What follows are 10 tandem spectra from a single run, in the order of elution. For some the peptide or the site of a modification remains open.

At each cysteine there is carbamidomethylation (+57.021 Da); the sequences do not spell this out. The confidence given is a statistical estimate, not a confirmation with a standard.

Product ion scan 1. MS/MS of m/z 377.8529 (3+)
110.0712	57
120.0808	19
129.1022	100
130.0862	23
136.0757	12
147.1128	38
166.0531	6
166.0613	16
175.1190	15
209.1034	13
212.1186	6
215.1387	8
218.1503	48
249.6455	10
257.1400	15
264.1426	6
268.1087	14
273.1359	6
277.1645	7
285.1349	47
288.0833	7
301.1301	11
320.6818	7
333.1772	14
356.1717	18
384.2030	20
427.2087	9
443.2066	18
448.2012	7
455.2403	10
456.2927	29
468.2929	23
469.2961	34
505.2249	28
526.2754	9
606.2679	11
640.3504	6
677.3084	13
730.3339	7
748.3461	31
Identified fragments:
129.1022 y1-18
110.0712 H immonium
218.1503 y2
285.1349 internal-FH
147.1128 y1
748.3461 y8
505.2249 y5
130.0862 y1-17
384.2030 b3
120.0808 F immonium
443.2066 y9^2+
356.1717 internal-FHA
257.1400 internal-FH-28
333.1772 y3
677.3084 y7
209.1034 internal-HA
606.2679 y6
455.2403 b4
526.2754 b5
427.2087 internal-FHAA
288.0833 internal-GDD
730.3339 y8-18
448.2012 y4
First choice: VFHAATGDDAK
Chance of being right: 99%
Share of listed intensity explained: 72%
Neutral mass: 1130.537 Da

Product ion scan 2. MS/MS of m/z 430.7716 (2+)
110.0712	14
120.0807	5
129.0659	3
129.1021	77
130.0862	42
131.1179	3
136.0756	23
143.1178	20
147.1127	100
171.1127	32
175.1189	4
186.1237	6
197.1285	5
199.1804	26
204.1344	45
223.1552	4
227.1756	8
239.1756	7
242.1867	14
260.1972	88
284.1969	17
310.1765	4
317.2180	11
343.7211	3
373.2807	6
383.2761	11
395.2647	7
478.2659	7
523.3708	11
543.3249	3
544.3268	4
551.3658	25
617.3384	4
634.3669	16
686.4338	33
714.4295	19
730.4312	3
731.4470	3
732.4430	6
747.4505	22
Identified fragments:
147.1127 y1
129.1021 y1-18
130.0862 y1-17
686.4338 a6
199.1804 a2
551.3658 b5
136.0756 Y immonium
747.4505 y6
714.4295 b6
634.3669 y5
523.3708 a5
383.2761 b3
227.1756 b2
478.2659 y4
310.1765 y2
617.3384 y5-17
730.4312 y6-17
First choice: IIRPAYK
Chance of being right: 98%
Share of listed intensity explained: 58%
Neutral mass: 859.529 Da

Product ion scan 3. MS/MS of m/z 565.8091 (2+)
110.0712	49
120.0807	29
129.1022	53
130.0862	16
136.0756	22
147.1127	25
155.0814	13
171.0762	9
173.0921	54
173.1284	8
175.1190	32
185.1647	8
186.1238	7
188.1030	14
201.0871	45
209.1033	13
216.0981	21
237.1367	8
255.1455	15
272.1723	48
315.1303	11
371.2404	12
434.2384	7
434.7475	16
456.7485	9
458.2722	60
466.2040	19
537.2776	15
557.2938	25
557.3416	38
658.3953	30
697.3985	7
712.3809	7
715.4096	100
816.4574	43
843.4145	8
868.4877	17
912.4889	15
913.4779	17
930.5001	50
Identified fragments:
175.1190 y1
557.2938 precursor-17^2+
843.4145 b8
712.3809 b7
First choice: RINEGAAMIR
Chance of being right: 90%
Share of listed intensity explained: 7%
Neutral mass: 1129.604 Da
Another precursor seems to contribute: AENTGTVSVPR (2+), giving b2 201.0871, y2 272.1723, b3 315.1303, y3 371.2404, y4 458.2722, y5 557.3416, y7 715.4096, y8 816.4574, y9 930.5001

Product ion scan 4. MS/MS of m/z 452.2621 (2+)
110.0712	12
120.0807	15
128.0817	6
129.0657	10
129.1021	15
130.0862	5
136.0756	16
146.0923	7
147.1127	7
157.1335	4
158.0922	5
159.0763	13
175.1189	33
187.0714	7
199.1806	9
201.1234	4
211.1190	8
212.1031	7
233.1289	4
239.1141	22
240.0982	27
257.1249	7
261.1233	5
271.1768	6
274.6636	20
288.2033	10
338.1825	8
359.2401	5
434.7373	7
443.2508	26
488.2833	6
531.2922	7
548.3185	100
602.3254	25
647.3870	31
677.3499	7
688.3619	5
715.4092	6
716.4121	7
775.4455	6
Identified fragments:
443.2508 precursor-18^2+
602.3254 y6-18
129.1021 y1-18
199.1806 a2
147.1127 y1
677.3499 y7
130.0862 y1-17
First choice: LLGSIADSK
Chance of being right: 75%
Alternatives: another sequence or form (25%)
Neutral mass: 902.510 Da

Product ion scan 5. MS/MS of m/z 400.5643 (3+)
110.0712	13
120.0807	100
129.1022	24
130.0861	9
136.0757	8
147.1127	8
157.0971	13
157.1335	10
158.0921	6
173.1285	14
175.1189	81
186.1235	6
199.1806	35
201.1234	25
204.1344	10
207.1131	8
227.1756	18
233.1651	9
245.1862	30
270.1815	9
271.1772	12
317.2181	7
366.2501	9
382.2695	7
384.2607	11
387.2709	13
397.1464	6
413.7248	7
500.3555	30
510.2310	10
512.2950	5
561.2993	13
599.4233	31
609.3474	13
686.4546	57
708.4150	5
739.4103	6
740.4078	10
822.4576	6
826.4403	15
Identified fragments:
120.0807 F immonium
199.1806 a2
129.1022 y1-18
227.1756 b2
826.4403 y8
110.0712 H immonium
204.1344 y2
130.0861 y1-17
147.1127 y1
413.7248 y8^2+
317.2181 y3
739.4103 y7
186.1235 y2-18
397.1464 internal-SGDH
First choice: ILFSGDHILGK
Chance of being right: 99%
Share of listed intensity explained: 37%
Neutral mass: 1198.671 Da

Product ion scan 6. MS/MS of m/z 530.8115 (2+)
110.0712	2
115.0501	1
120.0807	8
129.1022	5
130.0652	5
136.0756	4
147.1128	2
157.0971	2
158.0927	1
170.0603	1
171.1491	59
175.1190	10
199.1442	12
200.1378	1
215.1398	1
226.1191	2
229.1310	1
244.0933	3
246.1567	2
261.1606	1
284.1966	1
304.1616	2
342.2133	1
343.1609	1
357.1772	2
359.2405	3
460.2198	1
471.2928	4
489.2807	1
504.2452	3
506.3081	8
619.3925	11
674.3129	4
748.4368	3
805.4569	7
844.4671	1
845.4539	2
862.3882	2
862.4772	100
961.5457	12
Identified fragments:
862.4772 y8
171.1491 a2
199.1442 b2
961.5457 y9
619.3925 y5
175.1190 y1
506.3081 y4
120.0807 F immonium
805.4569 y7
129.1022 internal-VG-28
244.0933 internal-GGE
359.2405 y3
748.4368 y6
357.1772 internal-GGEL
246.1567 y2
157.0971 internal-VG
845.4539 y8-17
489.2807 y4-17
343.1609 internal-VGGE
261.1606 internal-LF
342.2133 y3-17
844.4671 y8-18
115.0501 internal-GG
158.0927 y1-17
229.1310 y2-17
First choice: VVGGELFLAR
Chance of being right: 99%
Share of listed intensity explained: 88%
Neutral mass: 1059.608 Da

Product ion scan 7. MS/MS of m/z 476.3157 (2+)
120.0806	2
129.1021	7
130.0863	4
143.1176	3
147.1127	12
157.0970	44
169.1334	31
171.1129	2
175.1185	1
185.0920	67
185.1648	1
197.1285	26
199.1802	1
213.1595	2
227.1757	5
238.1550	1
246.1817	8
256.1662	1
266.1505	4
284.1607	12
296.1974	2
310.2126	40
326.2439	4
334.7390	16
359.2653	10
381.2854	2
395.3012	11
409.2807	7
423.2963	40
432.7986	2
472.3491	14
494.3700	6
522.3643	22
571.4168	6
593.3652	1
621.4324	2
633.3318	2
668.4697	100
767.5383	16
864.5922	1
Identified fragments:
668.4697 y6
185.0920 b2
157.0970 a2
310.2126 internal-PVL
423.2963 internal-PVLL
169.1334 internal-PV-28
197.1285 internal-PV
522.3643 internal-PVLLV
767.5383 y7
334.7390 y6^2+
472.3491 y4
284.1607 b3
147.1127 y1
359.2653 y3
246.1817 y2
129.1021 y1-18
409.2807 internal-VPVL
571.4168 y5
227.1757 internal-LL
130.0863 y1-17
266.1505 b3-18
326.2439 internal-VLL
296.1974 internal-VPV
213.1595 internal-VL
432.7986 y8^2+
593.3652 b6
199.1802 internal-LL-28
185.1648 internal-VL-28
864.5922 y8
256.1662 a3
First choice: SPVPVLLVK
Chance of being right: 99%
Share of listed intensity explained: 94%
Neutral mass: 950.617 Da

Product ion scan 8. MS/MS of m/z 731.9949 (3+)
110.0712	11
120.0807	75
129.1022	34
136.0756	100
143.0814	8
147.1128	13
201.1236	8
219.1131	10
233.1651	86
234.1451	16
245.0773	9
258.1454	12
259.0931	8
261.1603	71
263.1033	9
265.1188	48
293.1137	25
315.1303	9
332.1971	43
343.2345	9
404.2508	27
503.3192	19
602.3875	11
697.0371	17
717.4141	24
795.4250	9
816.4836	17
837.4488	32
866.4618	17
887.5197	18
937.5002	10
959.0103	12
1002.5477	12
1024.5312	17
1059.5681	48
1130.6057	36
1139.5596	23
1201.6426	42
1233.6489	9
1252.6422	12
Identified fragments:
136.0756 Y immonium
120.0807 F immonium
265.1188 a2
129.1022 y1-18
293.1137 b2
1139.5596 y10
866.4618 y7
1024.5312 y9
147.1128 y1
1252.6422 y11
937.5002 y8
795.4250 y6
First choice: YEFDEEELDSAAEDLYKK
Chance of being right: 90%
Share of listed intensity explained: 38%
Neutral mass: 2192.963 Da

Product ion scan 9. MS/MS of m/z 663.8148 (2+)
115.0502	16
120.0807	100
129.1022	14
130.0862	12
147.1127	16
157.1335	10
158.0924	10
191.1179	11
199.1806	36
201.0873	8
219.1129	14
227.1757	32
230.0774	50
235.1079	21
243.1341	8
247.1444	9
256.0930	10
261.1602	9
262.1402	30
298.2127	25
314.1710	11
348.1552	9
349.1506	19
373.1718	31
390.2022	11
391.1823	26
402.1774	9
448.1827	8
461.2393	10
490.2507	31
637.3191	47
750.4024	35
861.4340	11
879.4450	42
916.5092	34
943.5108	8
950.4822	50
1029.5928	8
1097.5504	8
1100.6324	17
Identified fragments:
120.0807 F immonium
950.4822 y8
230.0774 b3
637.3191 y5
879.4450 y7
750.4024 y6
490.2507 y4
373.1718 y3-18
262.1402 y2
391.1823 y3
147.1127 y1
115.0502 b2
129.1022 y1-18
219.1129 internal-FA
130.0862 y1-17
861.4340 y7-18
390.2022 internal-EIF
191.1179 internal-FA-28
314.1710 internal-AEI
461.2393 internal-FAEI
247.1444 internal-FV
261.1602 internal-IF
348.1552 internal-FAE
448.1827 b5
201.0873 internal-AE
1097.5504 y9
243.1341 internal-EI
First choice: GGDFAEIFVEDK
Chance of being right: 99%
Share of listed intensity explained: 72%
Neutral mass: 1325.615 Da
Another precursor seems to contribute: IIAIGGGSVIDIAK (2+), giving b2 227.1757, b3 298.2127, y10 916.5092, y11 1029.5928, y12 1100.6324

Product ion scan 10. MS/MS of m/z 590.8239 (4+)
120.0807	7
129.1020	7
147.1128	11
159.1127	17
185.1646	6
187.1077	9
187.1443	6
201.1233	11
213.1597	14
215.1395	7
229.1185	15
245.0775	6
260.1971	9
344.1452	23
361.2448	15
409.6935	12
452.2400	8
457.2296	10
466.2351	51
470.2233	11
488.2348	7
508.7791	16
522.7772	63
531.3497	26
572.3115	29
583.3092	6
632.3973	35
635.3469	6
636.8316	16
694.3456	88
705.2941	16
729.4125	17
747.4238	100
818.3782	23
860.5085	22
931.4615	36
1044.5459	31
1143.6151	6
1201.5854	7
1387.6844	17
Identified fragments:
747.4238 y7
694.3456 b12^2+
522.7772 b9^2+
466.2351 b8^2+
931.4615 b8
632.3973 y6
1044.5459 b9
572.3115 b10^2+
531.3497 y5
818.3782 b7
344.1452 b6-18^2+
860.5085 y8
159.1127 a2
1387.6844 b12
729.4125 y7-18
705.2941 b6
636.8316 b11^2+
229.1185 internal-VE
361.2448 y3
213.1597 internal-IV
409.6935 b7^2+
147.1128 y1
201.1233 internal-VE-28
457.2296 b8-18^2+
187.1077 b2
260.1971 y2
129.1020 y1-18
215.1395 internal-LT
185.1646 internal-IV-28
245.0775 internal-ED
1143.6151 b10
187.1443 internal-LT-28
First choice: SVEDHHILIVEDIIDTGLTLK
Chance of being right: 99%
Share of listed intensity explained: 92%
Neutral mass: 2359.266 Da

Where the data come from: Digestion was done with trypsin. Run on Orbitrap Exploris 480, fragmented with HCD.